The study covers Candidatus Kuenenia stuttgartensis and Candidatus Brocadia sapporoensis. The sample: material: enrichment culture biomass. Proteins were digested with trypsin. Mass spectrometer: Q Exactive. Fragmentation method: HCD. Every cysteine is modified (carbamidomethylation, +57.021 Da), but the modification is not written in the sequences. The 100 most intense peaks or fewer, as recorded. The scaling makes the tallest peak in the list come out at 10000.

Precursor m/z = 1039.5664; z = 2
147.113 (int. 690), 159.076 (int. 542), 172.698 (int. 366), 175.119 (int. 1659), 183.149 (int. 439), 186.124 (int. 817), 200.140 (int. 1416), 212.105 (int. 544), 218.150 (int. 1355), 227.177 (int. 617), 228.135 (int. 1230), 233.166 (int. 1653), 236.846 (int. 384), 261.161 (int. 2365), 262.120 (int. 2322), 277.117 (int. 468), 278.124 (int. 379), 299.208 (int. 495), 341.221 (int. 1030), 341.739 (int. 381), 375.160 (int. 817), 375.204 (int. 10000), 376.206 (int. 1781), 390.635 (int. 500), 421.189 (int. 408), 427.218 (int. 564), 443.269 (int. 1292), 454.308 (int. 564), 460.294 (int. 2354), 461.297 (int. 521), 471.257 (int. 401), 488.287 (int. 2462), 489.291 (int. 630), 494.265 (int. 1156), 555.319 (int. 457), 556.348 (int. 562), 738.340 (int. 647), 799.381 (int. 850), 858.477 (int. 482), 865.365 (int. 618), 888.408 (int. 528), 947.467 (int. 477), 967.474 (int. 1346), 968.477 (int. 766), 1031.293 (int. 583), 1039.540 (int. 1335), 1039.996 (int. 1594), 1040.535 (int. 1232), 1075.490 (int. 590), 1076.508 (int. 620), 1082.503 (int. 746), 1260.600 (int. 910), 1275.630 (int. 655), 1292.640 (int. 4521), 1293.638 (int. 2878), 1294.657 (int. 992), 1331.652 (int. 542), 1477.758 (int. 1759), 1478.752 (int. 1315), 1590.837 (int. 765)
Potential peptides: {"IFNLLGKPIDTKEDFEAK": "99%"}
Chemical formula: C96H152N22O29
Theoretical neutral mass: 2077.1096 Da
From protein: ATP synthase subunit beta (atpD, Q1Q3H0)
Position in protein: 96-113
Organism: Kuenenia stuttgartiensis
Neutral mass: 2077.118 Da
Assigned peaks:
ion	m/z
y1	147.113
y2	218.150
y4	494.265
y6	738.340
y8	967.474
y9	1082.503
y11	1292.640
y13	1477.758
y14	1590.837
b2	261.161
b3	375.204
b4	488.287
y2-H2O	200.140
b4-NH3	471.257
a2	233.166
a4	460.294
internal-GK	186.124
internal-LL	227.177
internal-NL	228.135
internal-FN	262.120
internal-FE	277.117
internal-LGK	299.208
internal-NLL	341.221
internal-PIDT	427.218
internal-PIDTK	555.319
b3 isotope	376.206
a4 isotope	461.297
b4 isotope	489.291
y8 isotope	968.477
y11 isotope	1293.638
y13 isotope	1478.752